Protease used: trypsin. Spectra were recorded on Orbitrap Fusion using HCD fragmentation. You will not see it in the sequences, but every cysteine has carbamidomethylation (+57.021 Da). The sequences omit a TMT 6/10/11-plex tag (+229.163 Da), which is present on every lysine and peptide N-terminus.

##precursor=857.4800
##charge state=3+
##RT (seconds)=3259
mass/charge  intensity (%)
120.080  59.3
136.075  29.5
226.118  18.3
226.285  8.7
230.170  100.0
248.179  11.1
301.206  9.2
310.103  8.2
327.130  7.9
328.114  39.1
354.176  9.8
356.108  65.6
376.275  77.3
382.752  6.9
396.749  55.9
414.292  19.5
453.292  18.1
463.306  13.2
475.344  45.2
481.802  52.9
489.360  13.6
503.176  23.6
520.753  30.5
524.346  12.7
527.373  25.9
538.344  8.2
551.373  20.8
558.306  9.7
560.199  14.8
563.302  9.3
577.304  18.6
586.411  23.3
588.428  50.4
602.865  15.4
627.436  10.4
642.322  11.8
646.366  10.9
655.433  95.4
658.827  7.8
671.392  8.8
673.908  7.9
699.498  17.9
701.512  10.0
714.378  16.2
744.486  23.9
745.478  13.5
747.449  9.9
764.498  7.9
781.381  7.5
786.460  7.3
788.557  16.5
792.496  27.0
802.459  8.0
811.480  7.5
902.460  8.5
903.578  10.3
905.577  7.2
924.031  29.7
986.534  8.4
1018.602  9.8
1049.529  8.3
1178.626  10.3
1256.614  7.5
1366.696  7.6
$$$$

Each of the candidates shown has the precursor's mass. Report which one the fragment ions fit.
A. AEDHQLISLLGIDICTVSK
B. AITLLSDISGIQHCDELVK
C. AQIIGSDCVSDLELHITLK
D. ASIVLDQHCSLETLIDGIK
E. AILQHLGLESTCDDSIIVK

E, sequence AILQHLGLESTCDDSIIVK. b and y ions matched to peaks: 3 for A, 6 for B, 4 for C, 3 for D and 19 for E.

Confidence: almost certain
Fragment matches: cleaved tag (230.170), b1 (301.206), y1 (376.275), b5++ (396.749), b2 (414.292), b6++ (453.292), y2 (475.344), b7++ (481.802), b3 (527.373), b8++ (538.344), y3 (588.428), b9++ (602.865), a4 (627.436), b4 (655.433), y4 (701.512), a5 (764.498), b5 (792.496), y6 (903.578), b6 (905.577), y7 (1018.602), y8 (1178.626), y10 (1366.696)